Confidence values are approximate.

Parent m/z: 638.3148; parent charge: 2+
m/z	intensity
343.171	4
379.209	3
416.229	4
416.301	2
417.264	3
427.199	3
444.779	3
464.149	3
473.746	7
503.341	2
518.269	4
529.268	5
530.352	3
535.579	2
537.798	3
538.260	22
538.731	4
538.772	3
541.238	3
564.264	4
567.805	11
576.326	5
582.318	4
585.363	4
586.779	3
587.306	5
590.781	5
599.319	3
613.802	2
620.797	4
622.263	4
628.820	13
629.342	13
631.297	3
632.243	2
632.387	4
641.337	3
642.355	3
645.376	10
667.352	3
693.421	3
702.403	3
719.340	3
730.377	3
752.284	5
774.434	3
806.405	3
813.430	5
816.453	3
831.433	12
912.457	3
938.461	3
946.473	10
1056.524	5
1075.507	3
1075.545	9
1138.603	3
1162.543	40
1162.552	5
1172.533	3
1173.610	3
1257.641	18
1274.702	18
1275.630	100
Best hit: LSEDGENDKLR - 99%
PTMs: none
Calculated mass: 1274.6103 Da
Precursor error: +3.8 ppm
Share of listed intensity explained: 47%
Bond coverage: 6 of 10
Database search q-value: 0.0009
Order not shown by the fragments: G5-E6, N7-D8, K9-R11
Identified fragments:
y7^2 416.229
y3 416.301
y8^2 473.746
y9^2 538.260
y5 645.376
y7-H2O 813.430
y7 831.433
y8 946.473
y9 1075.507
y10 1162.543
p 1275.630

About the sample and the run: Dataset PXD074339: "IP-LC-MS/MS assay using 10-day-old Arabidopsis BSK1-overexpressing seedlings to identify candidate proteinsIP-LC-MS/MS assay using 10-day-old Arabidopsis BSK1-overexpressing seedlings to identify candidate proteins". The sample is from Arabidopsis thaliana. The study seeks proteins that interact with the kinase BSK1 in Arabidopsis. Sample conditions: material: seedlings; time: 10 days; extract: anti-GFP immunoprecipitation. Enzymatic digestion was performed using trypsin. Spectra were acquired by CID fragmentation; the instrument was timsTOF Pro.